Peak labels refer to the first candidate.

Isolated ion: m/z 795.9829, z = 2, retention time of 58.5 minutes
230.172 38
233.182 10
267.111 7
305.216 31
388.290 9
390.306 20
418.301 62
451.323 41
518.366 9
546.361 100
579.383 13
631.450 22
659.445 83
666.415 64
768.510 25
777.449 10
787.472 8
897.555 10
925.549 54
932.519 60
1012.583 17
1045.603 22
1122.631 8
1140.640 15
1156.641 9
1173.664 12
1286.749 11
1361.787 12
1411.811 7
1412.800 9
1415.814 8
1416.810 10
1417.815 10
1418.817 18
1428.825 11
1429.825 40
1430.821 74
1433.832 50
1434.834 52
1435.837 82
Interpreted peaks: 451.323 y1 +K(+304.21), 579.383 y2 +Q, 666.415 y3 +S, 932.519 y5 +HE, 1045.603 y6 +L, 1173.664 y7 +Q, 418.301 b1 +(+304.21)-L, 546.361 b2 +Q, 659.445 b3 +L, 925.549 b5 +HE, 1012.583 b6 +S, 1140.640 b7 +Q, 777.449 y4-18, 1156.641 y7-17, 1122.631 b7-18, 390.306 a1, 518.366 a2, 631.450 a3, 897.555 a5, 787.472 parent-17^2, 267.111 internal-HE, 305.216 whole tag
Possible sequences:
* (+304.21)-LQLHESQK(+304.21) | secure
PTMs: a TMTpro tag on the N-terminus and a TMTpro tag on K8
Chemical formula: C58[13C]14H121N15[15N]4O20
Calculated monoisotopic mass: 1589.9386 Da
Precursor error: +7.9 ppm
Share of listed intensity explained: 59%
Bonds covered: 6 of 7
Taxon: Mus musculus
Neutral mass: 1589.951 Da
Order not fixed by the main ion series: H4-E5

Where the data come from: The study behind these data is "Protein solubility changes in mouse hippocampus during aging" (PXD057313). Sample: Mus musculus. Experimental condition: run type: fraction series; material: hippocampus; fraction: 6. Proteins were subjected to digestion with trypsin. The spectra come from Orbitrap Exploris 480, and fragmentation was by HCD.